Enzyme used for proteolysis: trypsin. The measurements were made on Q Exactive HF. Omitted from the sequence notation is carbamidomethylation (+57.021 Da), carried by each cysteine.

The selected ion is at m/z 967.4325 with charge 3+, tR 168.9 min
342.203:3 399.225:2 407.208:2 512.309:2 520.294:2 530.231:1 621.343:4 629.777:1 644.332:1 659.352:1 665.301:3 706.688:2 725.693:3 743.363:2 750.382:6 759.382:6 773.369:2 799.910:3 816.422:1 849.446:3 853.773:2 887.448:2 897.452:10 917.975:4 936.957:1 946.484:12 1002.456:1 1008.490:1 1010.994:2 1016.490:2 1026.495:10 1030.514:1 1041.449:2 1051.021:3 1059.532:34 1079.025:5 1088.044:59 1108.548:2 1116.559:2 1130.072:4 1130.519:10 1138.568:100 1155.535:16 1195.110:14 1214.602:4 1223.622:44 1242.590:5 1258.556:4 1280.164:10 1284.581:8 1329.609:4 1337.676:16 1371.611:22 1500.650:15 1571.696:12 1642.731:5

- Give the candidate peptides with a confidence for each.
  SLDKAEEGDGGAQAAESEEEFETLMTR (99%)

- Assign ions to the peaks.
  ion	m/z
y3	407.208
y4	520.294
b11^2	530.231
y5	621.343
b13^2	629.777
b6	644.332
b14^2	665.301
y6	750.382
b7	773.369
y7	897.452
y8-H2O	1008.490
y8	1026.495
b11-H2O	1041.449
y9	1155.535
b13	1258.556
y10	1284.581
b14	1329.609
y11	1371.611
y12	1500.650
y13	1571.696
y14	1642.731

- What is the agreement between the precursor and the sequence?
  Using the theoretical m/z of 967.4295, one obtains an error of +3.1 ppm.

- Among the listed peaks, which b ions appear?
  b6, b7, b11, b13 and b14.

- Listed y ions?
  y3, y4, y5, y6, y7, y8, y9, y10, y11, y12, y13 and y14.

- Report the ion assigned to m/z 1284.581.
  The identity of the m/z 1284.581 peak is y10: the last 10 residues (EEEFETLMTR), charge 1+.